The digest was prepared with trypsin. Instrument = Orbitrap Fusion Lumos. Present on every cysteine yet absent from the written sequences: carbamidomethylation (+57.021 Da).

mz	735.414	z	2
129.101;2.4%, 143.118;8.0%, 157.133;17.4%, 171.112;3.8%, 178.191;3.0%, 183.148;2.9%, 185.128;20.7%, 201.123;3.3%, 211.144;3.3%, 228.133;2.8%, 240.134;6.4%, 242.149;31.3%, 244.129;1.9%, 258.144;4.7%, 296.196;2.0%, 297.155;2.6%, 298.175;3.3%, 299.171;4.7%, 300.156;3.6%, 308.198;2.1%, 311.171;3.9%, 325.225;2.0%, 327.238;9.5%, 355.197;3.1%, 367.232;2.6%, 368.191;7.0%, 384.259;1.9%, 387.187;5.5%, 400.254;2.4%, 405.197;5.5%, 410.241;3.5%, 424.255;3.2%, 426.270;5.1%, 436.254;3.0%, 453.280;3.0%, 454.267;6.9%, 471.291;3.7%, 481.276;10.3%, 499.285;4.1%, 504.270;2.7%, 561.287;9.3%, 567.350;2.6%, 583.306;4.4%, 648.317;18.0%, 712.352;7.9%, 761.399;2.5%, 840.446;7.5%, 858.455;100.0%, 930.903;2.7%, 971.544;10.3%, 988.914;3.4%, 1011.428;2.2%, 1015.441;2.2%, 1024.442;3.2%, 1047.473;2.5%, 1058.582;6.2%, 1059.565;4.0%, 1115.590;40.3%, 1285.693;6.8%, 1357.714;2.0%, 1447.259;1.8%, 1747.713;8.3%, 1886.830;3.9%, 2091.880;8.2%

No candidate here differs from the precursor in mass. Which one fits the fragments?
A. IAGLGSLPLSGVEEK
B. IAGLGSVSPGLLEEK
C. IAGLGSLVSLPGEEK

Answer: A, IAGLGSLPLSGVEEK. Matching the b and y ions to the spectrum gives 13 for A, 8 for B and 9 for C.

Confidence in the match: 0.99
Annotation: 405.20 (y3), 504.27 (y4), 561.29 (y5), 648.32 (y6), 761.40 (y7), 858.46 (y8), 971.54 (y9), 1058.58 (y10), 1115.59 (y11), 1285.69 (y13), 185.13 (b2), 242.15 (b3), 499.29 (b6), 129.10 (y1-H2O), 258.14 (y2-H2O), 387.19 (y3-H2O), 840.45 (y8-H2O), 481.28 (b6-H2O), 157.13 (a2), 471.29 (a6), 143.12 (int GL-CO), 171.11 (int GL), 183.15 (int LP-CO), 201.12 (int SL), 211.14 (int LP), 228.13 (int GLG), 244.13 (int SGV), 298.18 (int SLP), 299.17 (int AGLG), 355.20 (int GSLP), 454.27 (int PLSGV), 583.31 (int PLSGVE)